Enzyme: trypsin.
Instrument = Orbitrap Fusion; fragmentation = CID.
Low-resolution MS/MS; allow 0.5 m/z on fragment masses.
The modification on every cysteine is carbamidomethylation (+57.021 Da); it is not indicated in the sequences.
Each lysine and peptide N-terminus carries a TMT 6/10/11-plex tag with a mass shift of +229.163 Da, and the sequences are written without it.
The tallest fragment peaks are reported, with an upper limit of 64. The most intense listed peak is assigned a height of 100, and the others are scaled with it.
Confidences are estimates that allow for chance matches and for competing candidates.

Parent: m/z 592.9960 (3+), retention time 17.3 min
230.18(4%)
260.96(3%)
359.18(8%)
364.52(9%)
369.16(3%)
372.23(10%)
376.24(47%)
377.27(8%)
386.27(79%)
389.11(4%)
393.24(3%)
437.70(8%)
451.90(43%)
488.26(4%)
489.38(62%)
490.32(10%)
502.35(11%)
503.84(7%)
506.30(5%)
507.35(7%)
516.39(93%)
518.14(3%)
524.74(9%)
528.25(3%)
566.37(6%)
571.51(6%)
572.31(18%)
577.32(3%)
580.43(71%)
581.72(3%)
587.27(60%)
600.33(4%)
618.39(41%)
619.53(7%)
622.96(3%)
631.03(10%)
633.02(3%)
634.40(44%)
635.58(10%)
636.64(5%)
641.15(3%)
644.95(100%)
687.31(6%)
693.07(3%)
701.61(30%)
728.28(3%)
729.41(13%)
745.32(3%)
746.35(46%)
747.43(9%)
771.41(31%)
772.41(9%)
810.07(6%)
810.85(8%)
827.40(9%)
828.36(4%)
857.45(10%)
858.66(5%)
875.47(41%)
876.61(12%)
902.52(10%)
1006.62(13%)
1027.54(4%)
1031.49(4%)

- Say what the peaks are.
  {"y1": 376.24, "y2": 489.38, "y3": 618.39, "y4": 746.35, "y5": 875.47, "y6": 1006.62, "y6++": 503.84, "y7++": 572.31, "b1": 393.24, "b2": 506.30, "b3": 634.40, "b4": 771.41, "b4++": 386.27, "b5": 902.52, "b5++": 451.90, "b6": 1031.49, "b6++": 516.39, "b7++": 580.43, "b8++": 644.95, "b9++": 701.61, "y3-H2O": 600.33, "y4-NH3": 729.41, "y5-H2O": 857.45, "b2-H2O": 488.26, "p-H2O+++": 587.27, "y1 isotope": 377.27, "y2 isotope": 490.32, "y3 isotope": 619.53, "b3 isotope": 635.58, "y4 isotope": 747.43, "b4 isotope": 772.41, "y5 isotope": 876.61}

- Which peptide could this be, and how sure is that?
  YIQHMEQELK (very high, 99%)

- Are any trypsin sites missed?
  It has none.

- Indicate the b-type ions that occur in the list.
  b1, b2, b3, b4, b5, b6, b7, b8 and b9.